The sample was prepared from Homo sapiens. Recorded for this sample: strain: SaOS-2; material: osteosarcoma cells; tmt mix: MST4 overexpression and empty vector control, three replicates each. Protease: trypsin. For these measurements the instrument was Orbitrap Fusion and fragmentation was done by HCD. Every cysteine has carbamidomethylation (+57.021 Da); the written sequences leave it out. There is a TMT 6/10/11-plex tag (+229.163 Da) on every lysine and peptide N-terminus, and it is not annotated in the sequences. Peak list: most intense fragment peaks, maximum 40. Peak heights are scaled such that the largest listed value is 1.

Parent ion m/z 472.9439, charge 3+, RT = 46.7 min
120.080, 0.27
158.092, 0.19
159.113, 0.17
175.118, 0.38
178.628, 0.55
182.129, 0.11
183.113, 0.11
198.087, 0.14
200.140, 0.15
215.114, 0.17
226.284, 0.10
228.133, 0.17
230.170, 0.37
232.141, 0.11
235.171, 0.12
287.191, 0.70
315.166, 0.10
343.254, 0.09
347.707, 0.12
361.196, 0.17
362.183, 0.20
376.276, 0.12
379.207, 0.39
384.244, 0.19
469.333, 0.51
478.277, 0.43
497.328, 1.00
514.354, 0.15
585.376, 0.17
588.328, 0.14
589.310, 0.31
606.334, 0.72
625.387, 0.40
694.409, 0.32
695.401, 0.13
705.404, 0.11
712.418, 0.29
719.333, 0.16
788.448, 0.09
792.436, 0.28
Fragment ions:
| m/z | ion |
|---|---|
| 175.118 | y1 +R |
| 232.141 | y2 +G |
| 379.207 | y3 +F |
| 478.277 | y4 +V |
| 606.334 | y5 +Q |
| 705.404 | y6 +V |
| 792.436 | y7 +S |
| 287.191 | b1 +G |
| 384.244 | b2 +P |
| 497.328 | b3 +L |
| 625.387 | b4 +Q |
| 712.418 | b5 +S |
| 158.092 | y1-NH3 |
| 215.114 | y2-NH3 |
| 361.196 | y3-H2O |
| 362.183 | y3-NH3 |
| 589.310 | y5-NH3 |
| 694.409 | b5-H2O |
| 469.333 | a3 |
| 200.140 | internal VQ-CO |
| 228.133 | internal VQ |
| 315.166 | internal QSV |
| 120.080 | F immonium |
| 230.170 | cleaved tag |
Candidate peptides:
#1 GPLQSVQVFGR, 99%
Mods: only the fixed ones | Molecular formula: C61[13C]4H106N17[15N]O17 | Calculated mass: 1415.8088 Da | Error: +0.8 ppm | Explained intensity: 76% | Protein match: Small ribosomal subunit protein uS9 (RPS16, P62249) | Protein's organism: Homo sapiens | Precursor neutral mass: 1415.810 Da